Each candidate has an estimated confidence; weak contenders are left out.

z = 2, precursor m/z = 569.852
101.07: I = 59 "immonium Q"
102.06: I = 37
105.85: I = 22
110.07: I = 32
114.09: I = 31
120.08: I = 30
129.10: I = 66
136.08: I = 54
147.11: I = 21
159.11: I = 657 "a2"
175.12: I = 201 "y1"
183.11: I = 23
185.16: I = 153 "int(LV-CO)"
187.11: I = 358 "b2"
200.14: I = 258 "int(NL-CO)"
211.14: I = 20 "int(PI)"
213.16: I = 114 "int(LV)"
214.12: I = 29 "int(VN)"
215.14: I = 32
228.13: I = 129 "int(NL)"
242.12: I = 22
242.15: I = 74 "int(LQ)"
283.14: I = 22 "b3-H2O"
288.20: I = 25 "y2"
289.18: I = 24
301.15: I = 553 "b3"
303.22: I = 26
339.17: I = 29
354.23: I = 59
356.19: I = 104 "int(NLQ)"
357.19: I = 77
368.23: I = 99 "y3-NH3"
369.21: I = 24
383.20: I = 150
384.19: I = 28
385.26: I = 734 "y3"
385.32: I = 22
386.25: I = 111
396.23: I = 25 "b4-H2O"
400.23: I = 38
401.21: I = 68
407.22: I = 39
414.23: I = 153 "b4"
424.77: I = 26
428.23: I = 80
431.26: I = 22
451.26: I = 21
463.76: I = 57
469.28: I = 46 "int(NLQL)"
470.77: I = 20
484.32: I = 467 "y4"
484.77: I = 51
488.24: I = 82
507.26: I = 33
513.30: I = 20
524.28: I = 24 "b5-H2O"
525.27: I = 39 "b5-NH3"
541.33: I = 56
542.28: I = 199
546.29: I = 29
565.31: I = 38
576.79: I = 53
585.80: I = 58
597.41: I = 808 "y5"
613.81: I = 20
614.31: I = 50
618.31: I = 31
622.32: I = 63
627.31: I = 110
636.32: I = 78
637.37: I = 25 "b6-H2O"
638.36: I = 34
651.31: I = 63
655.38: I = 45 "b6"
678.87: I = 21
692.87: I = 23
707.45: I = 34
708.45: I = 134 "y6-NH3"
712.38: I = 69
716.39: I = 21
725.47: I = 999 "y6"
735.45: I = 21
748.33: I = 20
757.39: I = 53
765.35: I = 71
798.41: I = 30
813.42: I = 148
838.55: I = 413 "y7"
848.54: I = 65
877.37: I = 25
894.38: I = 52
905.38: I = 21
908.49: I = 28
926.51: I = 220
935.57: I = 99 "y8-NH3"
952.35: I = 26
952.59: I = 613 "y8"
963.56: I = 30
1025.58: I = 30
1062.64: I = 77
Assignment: SVNLQLVPIR (99%)
PTMs: none
Calculated monoisotopic mass: 1137.6870 Da
Intensity explained: 68%
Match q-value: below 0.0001
Protein match: DUF7088 domain-containing protein (Amuc_0005, B2UL63)
Species: Akkermansia muciniphila
Neutral mass: 1137.689 Da
Probable co-eluting peptide: RRDGLDAAIDSTLENYSPER, charge 4, m/z 570.28; its peaks: 401.21 -> y3, 488.24 -> y4, 651.31 -> y5, 765.35 -> y6

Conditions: This one is from Akkermansia muciniphila ATCC BAA-835. Sample conditions: strain: MucT (ATCC BAA-835); material: cells; medium: basal medium; treatment: vehicle control; time: 12 h. Digest: trypsin. Spectra from Orbitrap Exploris 480, fragmentation method HCD.